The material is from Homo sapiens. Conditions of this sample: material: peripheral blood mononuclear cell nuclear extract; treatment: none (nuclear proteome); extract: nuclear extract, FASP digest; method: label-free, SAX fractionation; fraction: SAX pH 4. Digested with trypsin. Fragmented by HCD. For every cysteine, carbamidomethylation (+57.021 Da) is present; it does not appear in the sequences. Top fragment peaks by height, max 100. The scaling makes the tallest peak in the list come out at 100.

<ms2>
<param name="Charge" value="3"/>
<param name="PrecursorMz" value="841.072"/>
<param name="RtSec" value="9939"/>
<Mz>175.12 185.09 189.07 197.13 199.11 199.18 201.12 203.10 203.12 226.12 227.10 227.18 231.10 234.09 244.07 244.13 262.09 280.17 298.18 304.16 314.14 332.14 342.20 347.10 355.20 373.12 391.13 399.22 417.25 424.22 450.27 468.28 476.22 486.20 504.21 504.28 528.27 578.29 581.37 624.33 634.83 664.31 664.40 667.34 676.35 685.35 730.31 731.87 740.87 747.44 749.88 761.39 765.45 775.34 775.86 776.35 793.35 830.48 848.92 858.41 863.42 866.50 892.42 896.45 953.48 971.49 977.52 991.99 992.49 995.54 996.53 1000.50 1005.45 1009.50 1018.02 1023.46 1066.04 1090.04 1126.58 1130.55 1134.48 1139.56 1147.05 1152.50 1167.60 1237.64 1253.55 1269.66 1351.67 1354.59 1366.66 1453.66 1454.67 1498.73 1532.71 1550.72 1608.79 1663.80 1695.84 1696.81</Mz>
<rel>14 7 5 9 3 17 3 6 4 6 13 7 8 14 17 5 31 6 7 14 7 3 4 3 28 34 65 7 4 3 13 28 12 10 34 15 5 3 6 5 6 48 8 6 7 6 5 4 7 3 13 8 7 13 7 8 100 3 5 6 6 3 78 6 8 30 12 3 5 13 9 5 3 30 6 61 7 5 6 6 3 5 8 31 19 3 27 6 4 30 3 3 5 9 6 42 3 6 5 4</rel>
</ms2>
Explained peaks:
| m/z | ion |
|---|---|
| 175.12 | y(1)+ +R |
| 304.16 | y(2)+ +E |
| 417.25 | y(3)+ +L |
| 504.28 | y(4)+ +S |
| 664.31 | y(5)+ +C |
| 793.35 | y(6)+ +E |
| 892.42 | y(7)+ +V |
| 1023.46 | y(8)+ +M |
| 1152.50 | y(9)+ +E |
| 1253.55 | y(10)+ +T |
| 1354.59 | y(11)+ +T |
| 1453.66 | y(12)+ +V |
| 1550.72 | y(13)+ +P |
| 775.86 | y(13)++ |
| 1663.80 | y(14)+ +L |
| 896.45 | y(15)++ +K |
| 1009.50 | y(17)++ +PE |
| 1066.04 | y(18)++ +L |
| 1130.55 | y(19)++ +E |
| 262.09 | b(2)+ +CT |
| 391.13 | b(3)+ +E |
| 504.21 | b(4)+ +L |
| 730.31 | b(6)+ +PE |
| 858.41 | b(7)+ +K |
| 971.49 | b(8)+ +L |
| 1167.60 | b(10)+ +PV |
| 634.83 | b(11)++ +T |
| 685.35 | b(12)++ +T |
| 1498.73 | b(13)+ +E |
| 749.88 | b(13)++ |
| 244.13 | y(4)-NH3++ |
| 775.34 | y(6)-H2O+ |
| 1005.45 | y(8)-H2O+ |
| 1134.48 | y(9)-H2O+ |
| 1532.71 | y(13)-H2O+ |
| 1000.50 | y(17)-H2O++ |
| 244.07 | b(2)-H2O+ |
| 373.12 | b(3)-H2O+ |
| 486.20 | b(4)-H2O+ |
| 953.48 | b(8)-H2O+ |
| 676.35 | b(12)-H2O++ |
| 740.87 | b(13)-H2O++ |
| 234.09 | a(2)+ |
| 476.22 | a(4)+ |
| 185.09 | int. TT-H2O |
| 197.13 | int. PV |
| 199.11 | int. PE-CO |
| 201.12 | int. VT |
| 203.10 | int. TT |
| 227.10 | int. PE |
| 231.10 | int. TE |
| 280.17 | int. PVT-H2O |
| 298.18 | int. PVT |
| 314.14 | int. TTE-H2O |
| 332.14 | int. TTE |
| 355.20 | int. PEK |
| 399.22 | int. PVTT |
| 468.28 | int. LPEK |
| 528.27 | int. PVTTE |
| 664.40 | int. PEKLPV |
| 1454.67 | y(12)+ M+1 |
Top hit: CTELPEKLPVTTEMVECSLER, 99%
Theoretical neutral mass: 2520.1910 Da; Share of listed intensity explained: 82%; Bond coverage: 18 of 20; From protein: Polyunsaturated fatty acid 5-lipoxygenase (ALOX5, P09917); Protein positions: 249-269; Organism: Homo sapiens; Observed mass: 2520.194 Da